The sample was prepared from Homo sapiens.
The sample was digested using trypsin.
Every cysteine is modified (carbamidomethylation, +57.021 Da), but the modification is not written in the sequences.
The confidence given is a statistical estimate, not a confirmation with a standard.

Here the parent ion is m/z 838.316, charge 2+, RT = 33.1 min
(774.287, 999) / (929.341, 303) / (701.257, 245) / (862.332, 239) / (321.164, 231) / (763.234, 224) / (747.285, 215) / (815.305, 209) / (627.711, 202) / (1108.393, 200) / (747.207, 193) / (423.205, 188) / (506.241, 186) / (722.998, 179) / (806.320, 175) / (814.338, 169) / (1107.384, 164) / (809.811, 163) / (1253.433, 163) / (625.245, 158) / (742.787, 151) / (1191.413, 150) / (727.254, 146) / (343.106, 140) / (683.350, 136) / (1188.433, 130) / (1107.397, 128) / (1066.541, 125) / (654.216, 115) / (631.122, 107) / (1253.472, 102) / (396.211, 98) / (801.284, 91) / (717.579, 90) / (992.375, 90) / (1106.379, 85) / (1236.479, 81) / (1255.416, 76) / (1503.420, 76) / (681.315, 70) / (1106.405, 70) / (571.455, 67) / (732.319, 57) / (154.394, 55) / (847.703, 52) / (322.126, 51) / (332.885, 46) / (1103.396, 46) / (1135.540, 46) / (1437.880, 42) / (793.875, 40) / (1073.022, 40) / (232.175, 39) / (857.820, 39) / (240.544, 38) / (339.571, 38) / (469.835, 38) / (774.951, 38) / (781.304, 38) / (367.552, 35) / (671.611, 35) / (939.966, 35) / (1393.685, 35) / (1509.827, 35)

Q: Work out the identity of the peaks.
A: b4 = 423.205; b5-CH4SO = 506.241; y5 = 747.285; y11^2+ = 774.287; y12-NH3^2+ = 801.284; parent-CH4SO^2+ = 806.320; y12^2+ = 809.811; y6 = 862.332; b8 = 929.341; y8 = 1106.405; y9 = 1253.433

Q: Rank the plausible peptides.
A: GAFFM(ox)DEDEEVY(ph)K - very high, 98%